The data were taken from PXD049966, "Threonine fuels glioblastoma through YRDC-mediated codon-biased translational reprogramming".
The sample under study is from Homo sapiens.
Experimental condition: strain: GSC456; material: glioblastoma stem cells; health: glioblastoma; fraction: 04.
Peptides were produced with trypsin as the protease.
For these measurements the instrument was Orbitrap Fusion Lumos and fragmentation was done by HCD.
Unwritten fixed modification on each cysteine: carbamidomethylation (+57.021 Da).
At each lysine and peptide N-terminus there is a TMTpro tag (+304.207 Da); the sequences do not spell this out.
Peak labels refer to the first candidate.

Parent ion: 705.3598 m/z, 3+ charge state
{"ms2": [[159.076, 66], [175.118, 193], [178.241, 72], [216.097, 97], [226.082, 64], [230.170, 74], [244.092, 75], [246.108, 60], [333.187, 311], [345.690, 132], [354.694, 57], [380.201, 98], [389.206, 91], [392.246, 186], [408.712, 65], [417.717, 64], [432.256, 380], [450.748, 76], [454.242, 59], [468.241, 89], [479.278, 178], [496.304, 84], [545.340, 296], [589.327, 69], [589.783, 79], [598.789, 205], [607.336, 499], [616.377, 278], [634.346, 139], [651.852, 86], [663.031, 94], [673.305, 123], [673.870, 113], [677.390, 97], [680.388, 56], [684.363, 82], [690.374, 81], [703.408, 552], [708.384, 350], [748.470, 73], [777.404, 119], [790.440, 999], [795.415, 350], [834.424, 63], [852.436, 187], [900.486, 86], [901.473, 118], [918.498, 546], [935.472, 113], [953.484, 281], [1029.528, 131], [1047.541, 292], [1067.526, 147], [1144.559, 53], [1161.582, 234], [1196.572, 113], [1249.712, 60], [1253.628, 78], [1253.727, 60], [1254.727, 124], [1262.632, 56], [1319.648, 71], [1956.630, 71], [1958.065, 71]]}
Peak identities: int. GT at 159.076, y1 at 175.118, int. SQ at 216.097, int. NE-H2O at 226.082, int. NE at 244.092, int. TSG at 246.108, y3 at 333.187, b1 at 392.246, y4 at 432.256, y9-H2O++ at 450.748, b2 at 479.278, y5 at 545.340, b3-H2O at 589.327, b3 at 607.336, y6 at 616.377, a4 at 680.388, b4-H2O at 690.374, y7 at 703.408, b4 at 708.384, b5-H2O at 777.404, y8 at 790.440, b5 at 795.415, b6-H2O at 834.424, b6 at 852.436, y9-H2O at 900.486, y9-NH3 at 901.473, y9 at 918.498, b7-H2O at 935.472, b7 at 953.484, y10-H2O at 1029.528, y10 at 1047.541, b8 at 1067.526, y11-NH3 at 1144.559, y11 at 1161.582, b9 at 1196.572, y12 at 1262.632, y13 at 1319.648
Proposed peptide: SSQTSGTNEQSSAIVSAR (0.99)
PTMs: only the fixed ones; Molecular formula: C78[13C]7H145N25[15N]2O35; Mass error: +0.2 ppm; Bonds covered: 16 of 17; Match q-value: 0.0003; From protein: General vesicular transport factor p115 (USO1, O60763); Order not shown by the fragments: S16-A17